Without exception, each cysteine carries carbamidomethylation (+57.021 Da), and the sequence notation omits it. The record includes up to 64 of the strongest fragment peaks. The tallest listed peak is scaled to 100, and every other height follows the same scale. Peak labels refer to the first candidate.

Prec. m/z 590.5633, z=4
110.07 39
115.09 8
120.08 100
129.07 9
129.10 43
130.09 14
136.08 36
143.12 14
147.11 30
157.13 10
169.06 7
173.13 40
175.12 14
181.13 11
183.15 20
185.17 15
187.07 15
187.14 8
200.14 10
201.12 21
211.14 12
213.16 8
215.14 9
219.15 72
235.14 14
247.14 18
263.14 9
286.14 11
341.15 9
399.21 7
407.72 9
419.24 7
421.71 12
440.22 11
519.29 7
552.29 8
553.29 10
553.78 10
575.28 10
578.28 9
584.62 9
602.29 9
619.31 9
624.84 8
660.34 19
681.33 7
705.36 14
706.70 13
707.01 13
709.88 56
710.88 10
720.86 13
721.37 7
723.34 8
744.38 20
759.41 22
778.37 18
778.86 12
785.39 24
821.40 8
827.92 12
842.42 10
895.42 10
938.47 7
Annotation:
ion	m/z
y1 +R	175.12
y3 +MI	419.24
y5 +FD	681.33
y11(2+)	624.84
y12(2+) +A	660.34
y13(2+) +V	709.88
y14(2+) +V	759.41
y19(3+)	706.70
y20(3+) +L	744.38
b6	705.36
b7 +H	842.42
b7(2+)	421.71
H immonium	110.07
F immonium	120.08
Y immonium	136.08
Possible sequences:
* KLDYGQHVVAGTPGRVFDMIR [high]
PTMs: none
Monoisotopic mass: 2358.2267 Da
Precursor error: -1.1 ppm
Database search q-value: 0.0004

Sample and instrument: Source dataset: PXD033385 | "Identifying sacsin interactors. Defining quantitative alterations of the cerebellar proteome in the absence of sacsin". The study covers Homo sapiens and Mus musculus. Sample conditions: strain: C57BL/6; material: cerebellum; genotype: wild type; extract: whole tissue lysate (8 M urea); method: Orbitrap Exploris 480. Proteolysis: trypsin. Tandem mass spectra were obtained by HCD.